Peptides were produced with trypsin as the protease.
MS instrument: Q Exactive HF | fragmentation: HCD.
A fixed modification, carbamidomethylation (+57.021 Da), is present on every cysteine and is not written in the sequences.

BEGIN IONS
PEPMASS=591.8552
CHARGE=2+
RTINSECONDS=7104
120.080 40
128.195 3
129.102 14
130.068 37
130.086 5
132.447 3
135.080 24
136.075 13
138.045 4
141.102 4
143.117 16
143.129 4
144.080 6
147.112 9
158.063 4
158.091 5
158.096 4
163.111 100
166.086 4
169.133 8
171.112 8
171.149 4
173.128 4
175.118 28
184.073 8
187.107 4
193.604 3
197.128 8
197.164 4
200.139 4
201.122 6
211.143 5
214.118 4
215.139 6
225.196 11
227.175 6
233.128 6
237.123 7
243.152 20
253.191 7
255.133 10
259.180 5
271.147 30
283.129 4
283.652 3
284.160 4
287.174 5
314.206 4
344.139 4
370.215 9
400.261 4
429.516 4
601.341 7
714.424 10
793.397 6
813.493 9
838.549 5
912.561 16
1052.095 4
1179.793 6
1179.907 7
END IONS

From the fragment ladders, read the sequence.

Neutral precursor mass: 1181.696 Da, from m/z 591.8552 at charge 2+.

y series, read from the C-terminus, beginning at water plus a proton (19.018):
y1 175.118: +156.100 = R
y? 601.341: +426.223 = unidentified residues
y? 714.424: +113.083 = L/I
y? 813.493: +99.069 = V
y? 912.561: +99.068 = V
Difference between MH+ and the last y ion: 270.14 = a gap that could be N + R

b ladder (N-terminus first), start = proton (1.007):
b1 158.063: +157.056 = M with the terminal +26.02
b2 271.147: +113.084 = L/I
b3 370.215: +99.068 = V

These steps get as far as (+26)-MLVVL{426.223}R, leaving the gaps open. L = Leu or Ile.

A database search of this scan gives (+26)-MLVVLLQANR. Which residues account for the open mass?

Gap 426.223 -> LQAN (426.223)
Peptide mass: 1181.695 Da (calculated).

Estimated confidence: fairly high, 85%
Interpreted peaks: 130.068 a1; 158.063 b1; 158.091 y1-NH3; 175.118 y1; 243.152 a2; 271.147 b2; 370.215 b3; 601.341 y5; 714.424 y6; 813.493 y7; 912.561 y8